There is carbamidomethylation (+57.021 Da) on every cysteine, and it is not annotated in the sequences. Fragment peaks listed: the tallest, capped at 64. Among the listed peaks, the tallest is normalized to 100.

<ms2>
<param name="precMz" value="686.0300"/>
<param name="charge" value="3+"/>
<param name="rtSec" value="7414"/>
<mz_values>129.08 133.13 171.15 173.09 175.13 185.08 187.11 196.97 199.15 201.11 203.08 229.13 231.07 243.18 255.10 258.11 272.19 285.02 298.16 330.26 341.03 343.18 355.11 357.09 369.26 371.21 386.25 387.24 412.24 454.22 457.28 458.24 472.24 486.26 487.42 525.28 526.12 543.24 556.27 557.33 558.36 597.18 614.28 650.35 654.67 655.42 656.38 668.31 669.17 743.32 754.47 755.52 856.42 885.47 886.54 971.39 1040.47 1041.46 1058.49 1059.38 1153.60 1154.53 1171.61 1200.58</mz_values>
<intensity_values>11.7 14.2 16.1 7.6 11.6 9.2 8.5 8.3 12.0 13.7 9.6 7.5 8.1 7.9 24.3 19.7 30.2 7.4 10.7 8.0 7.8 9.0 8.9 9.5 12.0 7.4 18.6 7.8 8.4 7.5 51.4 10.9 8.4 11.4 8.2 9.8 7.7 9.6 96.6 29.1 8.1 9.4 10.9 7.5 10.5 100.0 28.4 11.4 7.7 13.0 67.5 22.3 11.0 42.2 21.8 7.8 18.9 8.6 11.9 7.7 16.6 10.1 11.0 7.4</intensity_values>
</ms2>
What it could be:
1. AGELTAAELDSLMVVVANPR (high, 99%)
Theoretical neutral mass: 2055.0670 Da
Precursor mass error: +0.5 ppm
Backbone bonds with an ion: 18 of 19
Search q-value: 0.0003
Neutral mass: 2055.068 Da
Order taken from the database: A1-G2
Peak labels: 129.08 [b2], 175.13 [y1], 229.13 [y4(2+)], 258.11 [b3], 272.19 [y2], 343.18 [a4], 371.21 [b4], 386.25 [y3], 454.22 [b5-H2O], 457.28 [y4], 458.24 [y4 13C], 472.24 [b5], 486.26 [b10(2+)], 525.28 [b6-H2O], 543.24 [b6], 556.27 [y5], 557.33 [y5 13C], 614.28 [b7], 655.42 [y6], 656.38 [y6 13C], 743.32 [b8], 754.47 [y7], 755.52 [y7 13C], 856.42 [b9], 885.47 [y8], 886.54 [y8 13C], 971.39 [b10], 1040.47 [b11-H2O], 1041.46 [b11-H2O 13C], 1058.49 [b11], 1059.38 [b11 13C], 1153.60 [b12-H2O], 1154.53 [b12-H2O 13C], 1171.61 [b12], 1200.58 [y11]

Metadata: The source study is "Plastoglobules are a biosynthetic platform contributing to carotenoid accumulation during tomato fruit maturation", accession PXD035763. Taxon: Solanum lycopersicum. Recorded for this sample: strain: Micro-Tom; material: fruit plastoglobules. Proteins were proteolysed with trypsin. MS instrument: Orbitrap Exploris 480. MS2 resolution: low (0.5 m/z tolerance).